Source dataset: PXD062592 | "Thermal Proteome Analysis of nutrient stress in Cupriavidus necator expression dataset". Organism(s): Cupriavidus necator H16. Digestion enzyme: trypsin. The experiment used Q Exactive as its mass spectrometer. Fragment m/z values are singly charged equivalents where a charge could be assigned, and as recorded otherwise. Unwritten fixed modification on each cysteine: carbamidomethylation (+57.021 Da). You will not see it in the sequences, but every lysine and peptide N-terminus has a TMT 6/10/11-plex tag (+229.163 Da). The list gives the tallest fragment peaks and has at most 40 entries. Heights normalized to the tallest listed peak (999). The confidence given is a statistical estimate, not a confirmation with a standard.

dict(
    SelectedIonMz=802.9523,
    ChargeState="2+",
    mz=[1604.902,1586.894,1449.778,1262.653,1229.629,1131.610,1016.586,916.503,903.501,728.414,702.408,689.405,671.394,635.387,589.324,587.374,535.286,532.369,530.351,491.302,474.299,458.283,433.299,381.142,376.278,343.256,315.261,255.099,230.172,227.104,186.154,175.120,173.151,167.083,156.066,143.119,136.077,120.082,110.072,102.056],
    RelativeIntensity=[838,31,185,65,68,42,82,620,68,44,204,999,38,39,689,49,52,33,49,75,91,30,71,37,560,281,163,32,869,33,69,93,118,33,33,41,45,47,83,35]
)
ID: LMDIVDPTDK
Match probability: 99%
Chemical formula: C65[13C]8H123N13[15N]2O22S
Backbone bonds with an ion: 7 of 9
Organism: Cupriavidus necator
Observed mass: 1603.890 Da
Residues the ladder does not order: V5-D6, P7-T8
Matched peaks:
m/z 230.172: tag ion
m/z 315.261: a_1
m/z 343.256: b_1
m/z 376.278: y_1
m/z 474.299: b_2
m/z 491.302: y_2
m/z 589.324: b_3
m/z 671.394: y_4-H2O
m/z 689.405: y_4
m/z 702.408: b_4
m/z 903.501: y_6
m/z 916.503: b_6
m/z 1016.586: y_7
m/z 1131.610: y_8
m/z 1229.629: b_9
m/z 1262.653: y_9
m/z 1604.902: precursor